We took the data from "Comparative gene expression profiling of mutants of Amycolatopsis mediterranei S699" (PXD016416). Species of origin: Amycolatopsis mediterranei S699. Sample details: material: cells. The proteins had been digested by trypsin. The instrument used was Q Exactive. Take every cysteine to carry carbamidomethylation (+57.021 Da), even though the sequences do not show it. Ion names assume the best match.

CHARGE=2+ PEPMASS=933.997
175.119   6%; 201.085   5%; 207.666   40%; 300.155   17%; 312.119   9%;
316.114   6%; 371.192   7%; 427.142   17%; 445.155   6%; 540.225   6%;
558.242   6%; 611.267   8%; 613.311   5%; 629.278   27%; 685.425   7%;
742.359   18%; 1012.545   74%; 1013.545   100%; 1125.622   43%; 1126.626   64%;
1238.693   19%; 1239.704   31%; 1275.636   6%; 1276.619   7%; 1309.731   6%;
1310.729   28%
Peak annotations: y1 = 175.12, internal EA = 201.09, internal ADL = 300.16, b3-H2O = 312.12, internal EAD = 316.11, internal ADLA = 371.19, b4-H2O = 427.14, b4 = 445.16, b5-H2O = 540.23, b5 = 558.24, b6-H2O = 611.27, b6 = 629.28, y7 = 685.43, b7 = 742.36, y10 = 1012.55, y11 = 1125.62, y12 = 1238.69, y13 = 1309.73
Assignment: EEADLAILPDDVAGLAVR
Certainty: fairly high
PTMs: none; Chemical formula: C81H135N21O29; Theoretical neutral mass: 1865.9735 Da; Share of listed intensity explained: 50%; Bonds covered: 7 of 17; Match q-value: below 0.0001; Taxon: Amycolatopsis mediterranei; Measured neutral mass: 1865.979 Da; Stretches of unproven order: E1-D4, P9-D11, V12-V17